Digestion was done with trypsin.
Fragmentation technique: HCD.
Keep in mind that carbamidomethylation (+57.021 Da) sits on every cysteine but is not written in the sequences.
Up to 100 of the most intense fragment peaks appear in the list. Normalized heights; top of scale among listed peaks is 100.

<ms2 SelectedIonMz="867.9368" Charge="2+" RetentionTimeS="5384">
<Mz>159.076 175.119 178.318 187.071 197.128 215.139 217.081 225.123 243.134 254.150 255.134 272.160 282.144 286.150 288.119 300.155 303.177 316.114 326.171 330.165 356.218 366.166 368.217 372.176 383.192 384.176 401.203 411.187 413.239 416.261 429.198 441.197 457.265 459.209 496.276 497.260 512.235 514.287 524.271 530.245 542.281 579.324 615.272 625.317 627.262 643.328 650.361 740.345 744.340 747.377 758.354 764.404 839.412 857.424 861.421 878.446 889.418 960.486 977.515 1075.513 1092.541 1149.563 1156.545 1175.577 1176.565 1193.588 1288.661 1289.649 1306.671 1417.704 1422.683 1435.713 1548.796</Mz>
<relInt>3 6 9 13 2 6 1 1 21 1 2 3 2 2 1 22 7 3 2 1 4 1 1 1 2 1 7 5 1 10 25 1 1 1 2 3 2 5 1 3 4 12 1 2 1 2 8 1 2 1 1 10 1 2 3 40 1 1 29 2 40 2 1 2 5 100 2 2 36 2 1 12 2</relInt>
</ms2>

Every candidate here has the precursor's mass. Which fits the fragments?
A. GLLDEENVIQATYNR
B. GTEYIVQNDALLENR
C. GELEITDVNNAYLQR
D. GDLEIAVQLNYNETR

C (GELEITDVNNAYLQR). Matched b and y ion counts: 2 for A, 4 for B, 21 for C and 2 for D.

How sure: confident
Assigned peaks:
175.119 y1+
303.177 y2+
416.261 y3+
579.324 y4+
650.361 y5+
764.404 y6+
878.446 y7+
977.515 y8+
1092.541 y9+
1193.588 y10+
1306.671 y11+
1435.713 y12+
1548.796 y13+
187.071 b2+
300.155 b3+
429.198 b4+
542.281 b5+
643.328 b6+
758.354 b7+
857.424 b8+
1156.545 b11+
286.150 y2-NH3+
747.377 y6-NH3+
861.421 y7-NH3+
960.486 y8-NH3+
1075.513 y9-NH3+
1175.577 y10-H2O+
1176.565 y10-NH3+
1288.661 y11-H2O+
1289.649 y11-NH3+
1417.704 y12-H2O+
282.144 b3-H2O+
411.187 b4-H2O+
524.271 b5-H2O+
625.317 b6-H2O+
740.345 b7-H2O+
159.076 a2+
272.160 a3+
401.203 a4+
514.287 a5+
197.128 internal IT-H2O
215.139 internal IT
217.081 internal TD
225.123 internal EL-H2O
243.134 internal EL
330.165 internal ITD
356.218 internal LEI
372.176 internal ELE
457.265 internal LEIT
459.209 internal EITD